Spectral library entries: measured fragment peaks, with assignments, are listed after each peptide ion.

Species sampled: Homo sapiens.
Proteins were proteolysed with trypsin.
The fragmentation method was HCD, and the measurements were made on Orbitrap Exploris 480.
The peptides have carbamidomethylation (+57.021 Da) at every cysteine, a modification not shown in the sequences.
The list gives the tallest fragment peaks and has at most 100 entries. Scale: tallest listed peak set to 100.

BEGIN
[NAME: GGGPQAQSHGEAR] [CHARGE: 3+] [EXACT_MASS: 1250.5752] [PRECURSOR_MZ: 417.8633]
M/Z | abundance | assignment
:--- | :--- | :---
110.07 | 37 | H immonium
112.09 | 5 | R-NH3 immonium
115.05 | 32 | b2
115.09 | 20 | 
116.07 | 6 | 
117.07 | 6 | 
127.05 | 13 | 
127.09 | 36 | int. GP-CO
129.07 | 6 | 
129.10 | 81 | 
130.09 | 22 | 
145.06 | 10 | 
147.11 | 31 | 
155.08 | 23 | int. GP
158.09 | 12 | y1-NH3
159.08 | 10 | 
168.88 | 5 | 
171.08 | 5 | 
172.07 | 16 | b3
172.11 | 10 | int. QA-CO
175.12 | 100 | y1
182.09 | 5 | 
183.08 | 7 | 
187.14 | 13 | 
198.12 | 10 | int. PQ-CO
200.10 | 16 | int. QA
206.09 | 5 | 
215.14 | 10 | 
216.10 | 8 | int. QS
218.15 | 5 | 
221.10 | 8 | 
225.10 | 5 | int. SH
226.12 | 30 | int. PQ
229.13 | 6 | y2-NH3
240.13 | 5 | 
243.13 | 10 | 
244.13 | 10 | 
244.16 | 8 | 
246.15 | 29 | y2
248.11 | 6 | 
248.16 | 4 | 
249.10 | 16 | 
261.15 | 30 | 
269.12 | 5 | b4
273.12 | 9 | 
283.14 | 6 | int. GPQ
285.14 | 24 | y5++
287.13 | 7 | int. AQS
288.20 | 13 | 
289.16 | 5 | 
294.18 | 7 | 
297.15 | 4 | int. PQA
303.18 | 11 | 
311.16 | 11 | 
318.18 | 9 | 
325.15 | 6 | 
328.16 | 4 | int. QAQ
328.66 | 18 | y6++
336.18 | 5 | 
344.09 | 4 | 
355.17 | 25 | 
360.84 | 62 | y10+++
375.20 | 10 | y3
382.21 | 12 | 
383.68 | 11 | y7-H2O++
384.18 | 23 | y7-NH3++
389.25 | 5 | 
392.69 | 9 | y7++
400.21 | 10 | 
402.19 | 5 | 
408.70 | 11 | 
409.19 | 5 | 
410.69 | 6 | b9++
419.70 | 5 | y8-NH3++
428.20 | 54 | y8++
432.22 | 62 | y4
437.16 | 5 | 
438.23 | 5 | 
446.27 | 4 | 
474.26 | 11 | 
474.72 | 7 | 
475.21 | 10 | 
483.23 | 30 | y9-H2O++
483.72 | 88 | y9-NH3++
492.24 | 18 | y9++
512.23 | 5 | 
523.24 | 16 | 
540.76 | 12 | y10++
569.27 | 34 | y5
575.31 | 12 | 
606.30 | 7 | 
632.33 | 5 | 
656.31 | 41 | y6
693.33 | 4 | 
721.30 | 5 | 
767.35 | 6 | 
780.38 | 4 | 
784.37 | 16 | y7
855.41 | 19 | y8
983.47 | 5 | y9
END
Posterior probability: 99%

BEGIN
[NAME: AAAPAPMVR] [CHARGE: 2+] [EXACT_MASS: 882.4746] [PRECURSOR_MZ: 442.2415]
M/Z | abundance | assignment
:--- | :--- | :---
110.07 | 26 | 
112.09 | 5 | R-NH3 immonium
115.09 | 39 | a2
116.07 | 3 | 
120.08 | 10 | 
129.07 | 4 | 
129.10 | 28 | 
130.05 | 3 | 
130.09 | 12 | 
136.07 | 17 | 
141.10 | 52 | int. AP-CO
143.08 | 92 | b2
143.12 | 41 | 
145.10 | 6 | 
147.11 | 18 | 
155.08 | 5 | 
157.06 | 3 | 
157.13 | 7 | 
158.09 | 6 | y1-NH3
159.08 | 3 | 
159.09 | 3 | 
159.11 | 5 | 
167.08 | 3 | 
169.10 | 59 | int. AP
171.08 | 3 | 
171.11 | 11 | 
173.09 | 9 | 
173.13 | 3 | 
175.07 | 4 | 
175.12 | 37 | y1
183.11 | 4 | 
185.13 | 8 | 
187.11 | 3 | 
197.13 | 5 | 
200.14 | 4 | 
201.09 | 5 | 
207.11 | 3 | 
212.10 | 3 | 
213.12 | 3 | 
214.12 | 14 | b3
225.10 | 3 | 
228.13 | 3 | 
229.10 | 3 | int. PM
229.15 | 3 | 
240.10 | 4 | 
240.13 | 9 | int. AAP
244.07 | 3 | 
245.12 | 3 | 
249.10 | 3 | 
251.15 | 4 | 
251.64 | 27 | y4++
254.15 | 4 | 
257.16 | 3 | y2-NH3
258.11 | 3 | 
258.14 | 3 | 
262.15 | 3 | 
272.17 | 3 | 
274.19 | 4 | y2
307.65 | 5 | 
308.67 | 3 | 
311.17 | 3 | b4
329.14 | 9 | 
335.69 | 28 | y6++
336.12 | 3 | 
354.13 | 3 | 
364.19 | 3 | b5-H2O
371.21 | 3 | y7++
373.26 | 4 | 
401.28 | 3 | 
405.23 | 5 | y3
433.72 | 3 | 
468.75 | 3 | 
469.25 | 5 | 
477.24 | 12 | 
484.28 | 3 | 
485.25 | 11 | y4-NH3
496.25 | 6 | int. PAPMV
501.31 | 3 | 
502.28 | 100 | y4
542.28 | 3 | 
573.31 | 36 | y5
583.28 | 6 | 
603.35 | 3 | 
605.26 | 3 | 
614.30 | 17 | 
618.35 | 4 | 
630.35 | 4 | 
648.35 | 3 | 
653.33 | 5 | y6-NH3
670.37 | 100 | y6
673.36 | 5 | 
718.36 | 3 | 
721.31 | 5 | 
727.38 | 17 | 
741.41 | 14 | y7
769.34 | 11 | 
770.36 | 5 | 
787.39 | 15 | 
812.44 | 3 | y8
826.45 | 7 | 
END
Posterior probability: 99%